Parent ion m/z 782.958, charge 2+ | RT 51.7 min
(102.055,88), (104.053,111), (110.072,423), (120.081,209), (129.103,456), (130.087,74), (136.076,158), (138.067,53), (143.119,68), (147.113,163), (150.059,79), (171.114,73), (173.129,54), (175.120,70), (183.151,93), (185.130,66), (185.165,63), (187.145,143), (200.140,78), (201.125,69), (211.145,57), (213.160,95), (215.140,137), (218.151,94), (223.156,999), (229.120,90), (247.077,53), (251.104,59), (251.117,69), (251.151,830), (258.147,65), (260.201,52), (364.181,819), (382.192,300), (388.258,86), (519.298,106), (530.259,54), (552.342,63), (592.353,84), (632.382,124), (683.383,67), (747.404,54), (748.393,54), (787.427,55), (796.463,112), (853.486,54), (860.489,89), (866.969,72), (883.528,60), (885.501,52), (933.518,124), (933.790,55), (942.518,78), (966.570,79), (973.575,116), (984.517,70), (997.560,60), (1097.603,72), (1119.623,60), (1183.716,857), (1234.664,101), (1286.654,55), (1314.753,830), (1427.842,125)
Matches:
* HIMPILLDLMGLAK (confident, 99%)
Formula: C72H125N17O17S2
Share of listed intensity explained: 75%
Bond coverage: 12 of 13
Cleavage: one end was not made by the enzyme
Residues the ladder does not order: P4-I5
Annotated peaks: 104.053 -> imm. M; 110.072 -> imm. H; 129.103 -> y1-H2O; 130.087 -> y1-NH3; 143.119 -> int. GL-CO; 147.113 -> y1; 171.114 -> int. GL; 183.151 -> int. PI-CO; 185.130 -> int. LA; 200.140 -> y2-H2O; 201.125 -> y2-NH3; 211.145 -> int. PI; 218.151 -> y2; 223.156 -> a2; 229.120 -> int. LD; 251.151 -> b2; 364.181 -> b3-H2O; 382.192 -> b3; 388.258 -> y4; 519.298 -> y5; 552.342 -> int. PILLD; 592.353 -> y11²⁺; 632.382 -> y6; 747.404 -> y7; 860.489 -> y8; 933.518 -> b8; 973.575 -> y9; 1183.716 -> y11; 1234.664 -> b11; 1314.753 -> y12; 1427.842 -> y13

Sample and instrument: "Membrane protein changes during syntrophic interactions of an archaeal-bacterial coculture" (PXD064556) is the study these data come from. Organisms in this study: Nitratidesulfovibrio vulgaris str. Hildenborough and Methanococcus maripaludis S2. enzyme=trypsin. Fragment spectra were generated by HCD and measured on Orbitrap Exploris 480.